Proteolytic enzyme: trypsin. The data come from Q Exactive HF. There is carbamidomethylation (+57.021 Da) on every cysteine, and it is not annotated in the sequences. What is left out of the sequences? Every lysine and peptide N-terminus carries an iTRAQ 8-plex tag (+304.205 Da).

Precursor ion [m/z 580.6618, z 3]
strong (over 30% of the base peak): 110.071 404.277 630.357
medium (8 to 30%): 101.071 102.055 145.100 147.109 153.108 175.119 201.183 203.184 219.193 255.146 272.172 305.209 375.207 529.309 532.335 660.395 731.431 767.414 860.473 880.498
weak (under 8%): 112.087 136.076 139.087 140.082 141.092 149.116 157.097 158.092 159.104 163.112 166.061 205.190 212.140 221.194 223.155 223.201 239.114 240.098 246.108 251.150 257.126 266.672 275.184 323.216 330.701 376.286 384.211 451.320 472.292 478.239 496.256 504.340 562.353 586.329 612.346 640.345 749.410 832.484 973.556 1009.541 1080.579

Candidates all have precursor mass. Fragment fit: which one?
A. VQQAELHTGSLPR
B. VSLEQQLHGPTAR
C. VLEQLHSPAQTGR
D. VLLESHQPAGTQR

VQQAELHTGSLPR, labeled A. Matching b and y ions: 16 for A, 2 for B, 2 for C and 2 for D.

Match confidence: high, 99%
Ions assigned:
101.071	immonium Q
102.055	immonium E
110.071	immonium H
112.087	immonium R-NH3
158.092	y1-NH3
175.119	y1
223.155	internal-LH-CO
239.114	internal-HT
246.108	internal-TGS
251.150	internal-LH
255.146	y2-NH3
257.126	internal-QQ
272.172	y2
375.207	y7-H2O²⁺
376.286	a1
384.211	y7²⁺
404.277	b1
472.292	y4
504.340	a2
529.309	y5
532.335	b2
612.346	y6-H2O
630.357	y6
660.395	b3
731.431	b4
749.410	y7-H2O
767.414	y7
832.484	a5
860.473	b5
880.498	y8
973.556	b6
1009.541	y9
1080.579	y10